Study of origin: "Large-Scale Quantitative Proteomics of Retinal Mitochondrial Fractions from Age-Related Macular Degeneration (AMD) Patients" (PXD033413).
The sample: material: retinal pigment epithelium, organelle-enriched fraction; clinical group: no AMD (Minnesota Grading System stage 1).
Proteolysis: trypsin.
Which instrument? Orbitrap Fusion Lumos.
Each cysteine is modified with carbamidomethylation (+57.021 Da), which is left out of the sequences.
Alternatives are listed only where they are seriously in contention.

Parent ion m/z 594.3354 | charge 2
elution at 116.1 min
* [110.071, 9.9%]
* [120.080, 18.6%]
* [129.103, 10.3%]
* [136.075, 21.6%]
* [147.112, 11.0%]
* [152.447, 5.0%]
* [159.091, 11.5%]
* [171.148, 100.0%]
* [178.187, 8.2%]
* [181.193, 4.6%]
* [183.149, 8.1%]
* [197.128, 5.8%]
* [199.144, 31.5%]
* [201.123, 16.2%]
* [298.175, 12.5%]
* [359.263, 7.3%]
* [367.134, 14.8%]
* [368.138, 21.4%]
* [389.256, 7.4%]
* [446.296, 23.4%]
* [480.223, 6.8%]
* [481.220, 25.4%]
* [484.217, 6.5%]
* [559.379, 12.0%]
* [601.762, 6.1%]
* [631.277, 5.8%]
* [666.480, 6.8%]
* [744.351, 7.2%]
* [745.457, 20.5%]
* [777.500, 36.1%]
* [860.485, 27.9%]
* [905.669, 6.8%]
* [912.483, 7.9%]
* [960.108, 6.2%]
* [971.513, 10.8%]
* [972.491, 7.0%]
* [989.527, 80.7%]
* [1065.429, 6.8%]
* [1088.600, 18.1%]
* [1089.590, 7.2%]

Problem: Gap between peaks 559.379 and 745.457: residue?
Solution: A gap of 186.078 fits tryptophan (W), residue mass 186.079.

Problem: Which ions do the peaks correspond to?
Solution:
147.112: y(1)
359.263: y(3)
446.296: y(4)
559.379: y(5)
745.457: y(6)
860.485: y(7)
989.527: y(8)
1088.600: y(9)
199.144: b(2)
129.103: y(1)-H2O
971.513: y(8)-H2O
171.148: a(2)
201.123: int LS
159.091: immonium W

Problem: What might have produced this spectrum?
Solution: VVEDWLSLVK
P(correct): 99%

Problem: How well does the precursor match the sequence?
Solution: A theoretical m/z of 594.3372 puts the error at -3.0 ppm.

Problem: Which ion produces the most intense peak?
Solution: That's a(2) at m/z 171.148, in other words the first 2 residues (VV), charge 1+, minus CO.

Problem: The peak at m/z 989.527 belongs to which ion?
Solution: m/z 989.527: y(8), the last 8 residues (EDWLSLVK), charge 1+.

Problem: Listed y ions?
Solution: y1, y3, y4, y5, y6, y7, y8 and y9.